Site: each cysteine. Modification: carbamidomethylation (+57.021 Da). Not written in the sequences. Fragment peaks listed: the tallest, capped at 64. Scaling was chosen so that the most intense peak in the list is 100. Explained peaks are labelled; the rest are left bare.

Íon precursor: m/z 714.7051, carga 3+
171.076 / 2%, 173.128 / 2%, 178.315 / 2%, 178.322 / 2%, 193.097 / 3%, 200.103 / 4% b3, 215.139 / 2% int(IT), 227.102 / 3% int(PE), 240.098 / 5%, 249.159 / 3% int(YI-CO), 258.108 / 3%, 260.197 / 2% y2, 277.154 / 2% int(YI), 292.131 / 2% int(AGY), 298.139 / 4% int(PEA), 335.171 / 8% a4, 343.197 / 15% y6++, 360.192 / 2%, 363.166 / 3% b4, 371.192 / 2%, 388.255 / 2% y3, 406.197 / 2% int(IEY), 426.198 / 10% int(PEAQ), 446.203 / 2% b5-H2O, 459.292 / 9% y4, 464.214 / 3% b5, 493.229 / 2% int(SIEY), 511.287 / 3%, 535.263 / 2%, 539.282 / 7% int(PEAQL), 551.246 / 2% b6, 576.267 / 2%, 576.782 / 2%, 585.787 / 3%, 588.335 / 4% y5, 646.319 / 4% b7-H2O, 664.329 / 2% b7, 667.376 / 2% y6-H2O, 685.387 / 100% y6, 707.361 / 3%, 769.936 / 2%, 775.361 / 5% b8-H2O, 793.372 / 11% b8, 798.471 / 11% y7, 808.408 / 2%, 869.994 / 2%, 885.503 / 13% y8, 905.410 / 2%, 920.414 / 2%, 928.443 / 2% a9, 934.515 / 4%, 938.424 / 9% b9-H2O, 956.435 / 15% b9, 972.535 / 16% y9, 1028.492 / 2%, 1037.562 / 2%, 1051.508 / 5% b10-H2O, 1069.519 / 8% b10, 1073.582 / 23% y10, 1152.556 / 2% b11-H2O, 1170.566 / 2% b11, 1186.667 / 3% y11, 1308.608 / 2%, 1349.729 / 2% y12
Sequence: AAGYTSIEYITSSLPEAQLK (0.99)
Modifications: none; Elemental formula: C96H152N22O33; Calculated mass: 2141.0892 Da; Intensity explained: 85%; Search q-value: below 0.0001; Observed mass: 2141.093 Da; Residues whose order the peaks leave open: A1-G3, L19-K20

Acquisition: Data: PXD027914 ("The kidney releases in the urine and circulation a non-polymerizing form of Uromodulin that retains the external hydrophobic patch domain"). The sample: organism: Homo sapiens; method: Orbitrap Fusion Lumos, trypsin digest, EThcD. The peptides come from proteins digested with trypsin. Fragmentation was done with HCD.